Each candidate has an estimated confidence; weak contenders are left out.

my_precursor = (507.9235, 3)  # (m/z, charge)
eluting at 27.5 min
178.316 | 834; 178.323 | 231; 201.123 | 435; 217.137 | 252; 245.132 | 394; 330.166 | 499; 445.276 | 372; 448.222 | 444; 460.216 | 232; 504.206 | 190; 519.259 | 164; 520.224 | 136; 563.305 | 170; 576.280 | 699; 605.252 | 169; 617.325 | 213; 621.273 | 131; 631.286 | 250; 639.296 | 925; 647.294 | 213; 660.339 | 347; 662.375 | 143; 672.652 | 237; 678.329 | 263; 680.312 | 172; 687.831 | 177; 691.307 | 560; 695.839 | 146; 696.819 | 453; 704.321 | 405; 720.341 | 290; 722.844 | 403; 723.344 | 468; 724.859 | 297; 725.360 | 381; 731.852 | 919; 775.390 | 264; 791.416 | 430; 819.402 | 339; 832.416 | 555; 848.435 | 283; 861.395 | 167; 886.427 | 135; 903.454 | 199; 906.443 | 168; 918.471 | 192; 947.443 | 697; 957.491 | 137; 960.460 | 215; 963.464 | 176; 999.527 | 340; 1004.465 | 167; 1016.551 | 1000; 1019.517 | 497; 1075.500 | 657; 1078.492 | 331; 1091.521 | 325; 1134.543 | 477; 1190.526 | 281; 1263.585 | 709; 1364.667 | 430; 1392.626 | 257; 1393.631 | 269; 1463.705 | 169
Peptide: GELKDGDEVFKER
Probability correct: 99%
Mods: none; Molecular formula: C65H104N18O24; Precursor error: +1.0 ppm; Observed mass: 1520.749 Da; Residues the ladder does not order: L3-K4, F10-E12
Peaks accounted for: 445.276 = c4; 563.305 = z4; 617.325 = c6; 660.339 = z11++; 662.375 = z5; 724.859 = z12++; 725.360 = z12++ iso1; 791.416 = z6; 861.395 = c8; 906.443 = z7; 960.460 = c9; 963.464 = z8; 1078.492 = z9; 1364.667 = c12

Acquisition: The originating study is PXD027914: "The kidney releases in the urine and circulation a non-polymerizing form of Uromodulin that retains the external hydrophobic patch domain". The peptides come from proteins digested with trypsin. Dissociation method: EThcD.